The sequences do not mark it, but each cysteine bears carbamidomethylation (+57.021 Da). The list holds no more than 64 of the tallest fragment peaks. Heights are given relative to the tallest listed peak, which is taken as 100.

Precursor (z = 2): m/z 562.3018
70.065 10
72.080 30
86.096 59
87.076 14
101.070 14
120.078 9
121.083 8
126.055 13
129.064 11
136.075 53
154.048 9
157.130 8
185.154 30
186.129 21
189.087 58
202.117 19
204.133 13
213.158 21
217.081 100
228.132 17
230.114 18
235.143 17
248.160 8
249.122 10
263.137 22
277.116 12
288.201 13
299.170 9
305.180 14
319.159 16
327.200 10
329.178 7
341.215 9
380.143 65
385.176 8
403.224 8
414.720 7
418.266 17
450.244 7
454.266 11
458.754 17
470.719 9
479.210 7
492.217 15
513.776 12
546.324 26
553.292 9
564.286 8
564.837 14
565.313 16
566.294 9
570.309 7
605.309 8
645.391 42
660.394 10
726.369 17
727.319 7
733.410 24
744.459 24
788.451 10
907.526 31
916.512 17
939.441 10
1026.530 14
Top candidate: SEYVVQITGK [confident, 99%]
Modifications: none | Elemental formula: C50H82N12O17 | Share of listed intensity explained: 56% | Organism: Pseudomonas taiwanensis | Measured neutral mass: 1122.589 Da
Peak annotations: 204.133: y2, 305.180: y3, 418.266: y4, 546.324: y5, 645.391: y6, 744.459: y7, 907.526: y8, 454.266: y8++, 217.081: b2, 380.143: b3, 479.210: b4, 189.087: a2, 553.292: precursor-H2O++, 228.132: internal-VQ, 235.143: internal-YV-CO, 263.137: internal-YV, 327.200: internal-VVQ, 341.215: internal-VQI, 72.080: imm V, 86.096: imm L/I, 101.070: imm Q, 136.075: imm Y

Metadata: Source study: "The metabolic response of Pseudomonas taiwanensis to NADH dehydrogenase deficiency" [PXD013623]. The analysed material came from Pseudomonas taiwanensis. Sample details: strain: VLB120; material: cells. The peptides result from digestion with trypsin. Data acquired on 6550 iFunnel Q-TOF LC/MS.